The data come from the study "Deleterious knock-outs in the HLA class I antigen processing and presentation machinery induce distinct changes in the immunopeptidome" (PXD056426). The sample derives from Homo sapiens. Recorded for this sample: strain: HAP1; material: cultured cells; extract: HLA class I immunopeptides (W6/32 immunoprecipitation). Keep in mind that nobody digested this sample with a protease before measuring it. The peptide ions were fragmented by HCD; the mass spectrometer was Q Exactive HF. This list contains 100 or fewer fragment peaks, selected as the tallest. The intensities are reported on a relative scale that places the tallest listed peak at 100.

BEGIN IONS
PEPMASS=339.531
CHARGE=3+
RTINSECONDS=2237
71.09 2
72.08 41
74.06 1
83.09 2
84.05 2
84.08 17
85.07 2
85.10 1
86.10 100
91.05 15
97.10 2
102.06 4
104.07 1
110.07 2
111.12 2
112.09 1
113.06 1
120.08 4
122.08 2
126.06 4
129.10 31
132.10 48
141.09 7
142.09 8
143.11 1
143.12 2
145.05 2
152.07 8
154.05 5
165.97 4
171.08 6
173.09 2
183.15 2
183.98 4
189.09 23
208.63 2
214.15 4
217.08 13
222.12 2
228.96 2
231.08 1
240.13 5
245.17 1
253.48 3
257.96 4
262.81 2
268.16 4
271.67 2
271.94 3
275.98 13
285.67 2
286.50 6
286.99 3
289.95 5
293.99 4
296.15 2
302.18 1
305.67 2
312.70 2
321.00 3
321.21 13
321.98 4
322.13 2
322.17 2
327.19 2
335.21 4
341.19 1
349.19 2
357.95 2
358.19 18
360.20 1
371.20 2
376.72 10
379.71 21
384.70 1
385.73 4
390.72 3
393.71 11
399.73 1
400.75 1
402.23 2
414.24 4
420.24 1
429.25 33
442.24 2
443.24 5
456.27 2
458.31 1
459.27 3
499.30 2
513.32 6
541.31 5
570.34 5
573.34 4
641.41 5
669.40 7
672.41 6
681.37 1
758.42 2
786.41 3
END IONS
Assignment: SEKVDRAVL (prob. 99%)
PTMs: none
Monoisotopic mass: 1015.5662 Da
Share of listed intensity explained: 48%
Backbone bonds with an ion: 7 of 8
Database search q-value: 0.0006
Taxon: Homo sapiens
Observed mass: 1015.571 Da
Stretches of unproven order: S1-E2
Assigned peaks: 72.08 is imm(V) | 84.05 is imm(E-H2O) | 84.08 is imm(K-NH3) | 86.10 is imm(L/I) | 102.06 is imm(E) | 112.09 is imm(R-NH3) | 132.10 is y1+ | 173.09 is b3++ | 189.09 is a2+ | 217.08 is b2+ | 349.19 is b6-H2O++ | 358.19 is b6++ | 371.20 is int VDR | 384.70 is b7-H2O++ | 393.71 is b7++ | 400.75 is y7++ | 442.24 is int VDRA | 443.24 is b8++ | 456.27 is y8-H2O++ | 458.31 is y4+ | 499.30 is int KVDR | 573.34 is y5+ | 672.41 is y6+ | 758.42 is a7+ | 786.41 is b7+